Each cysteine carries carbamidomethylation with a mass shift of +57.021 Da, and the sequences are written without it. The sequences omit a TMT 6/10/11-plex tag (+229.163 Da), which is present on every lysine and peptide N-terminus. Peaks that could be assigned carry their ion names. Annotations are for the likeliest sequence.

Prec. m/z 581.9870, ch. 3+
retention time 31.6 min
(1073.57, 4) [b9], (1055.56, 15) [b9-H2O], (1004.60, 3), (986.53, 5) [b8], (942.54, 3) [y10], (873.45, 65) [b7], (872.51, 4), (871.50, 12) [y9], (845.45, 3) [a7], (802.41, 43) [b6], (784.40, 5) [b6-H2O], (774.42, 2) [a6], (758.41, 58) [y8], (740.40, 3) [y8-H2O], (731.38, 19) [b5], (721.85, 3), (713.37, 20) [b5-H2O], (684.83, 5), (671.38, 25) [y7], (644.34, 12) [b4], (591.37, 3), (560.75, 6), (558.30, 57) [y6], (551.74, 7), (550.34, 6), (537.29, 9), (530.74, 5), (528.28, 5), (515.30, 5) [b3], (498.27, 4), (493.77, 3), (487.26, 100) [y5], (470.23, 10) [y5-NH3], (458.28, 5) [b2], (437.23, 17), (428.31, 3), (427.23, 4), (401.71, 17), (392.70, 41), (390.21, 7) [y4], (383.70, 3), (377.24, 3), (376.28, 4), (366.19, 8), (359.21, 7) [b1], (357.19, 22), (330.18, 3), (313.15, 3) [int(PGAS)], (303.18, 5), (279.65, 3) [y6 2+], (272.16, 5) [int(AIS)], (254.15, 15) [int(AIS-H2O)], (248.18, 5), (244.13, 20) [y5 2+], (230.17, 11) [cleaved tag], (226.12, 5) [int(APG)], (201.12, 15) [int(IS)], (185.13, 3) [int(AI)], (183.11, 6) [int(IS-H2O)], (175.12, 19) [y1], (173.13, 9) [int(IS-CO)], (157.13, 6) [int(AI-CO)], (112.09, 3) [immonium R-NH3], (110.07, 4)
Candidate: EVGESAAISLAPGASR
Estimated probability: 99%
Monoisotopic mass: 1742.9366 Da; Matched intensity: 75%; Backbone bonds with an ion: 13 of 15; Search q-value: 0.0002; Protein's organism: Oceanidesulfovibrio marinus; Residues whose order the peaks leave open: G13-S15

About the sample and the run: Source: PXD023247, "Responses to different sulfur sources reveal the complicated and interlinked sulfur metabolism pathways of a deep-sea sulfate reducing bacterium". The sample derives from Oceanidesulfovibrio marinus. Sample details: run type: fraction series; strain: CS1; material: cells. Digestion: trypsin. Tandem mass spectra were obtained on Q Exactive Plus by means of HCD fragmentation.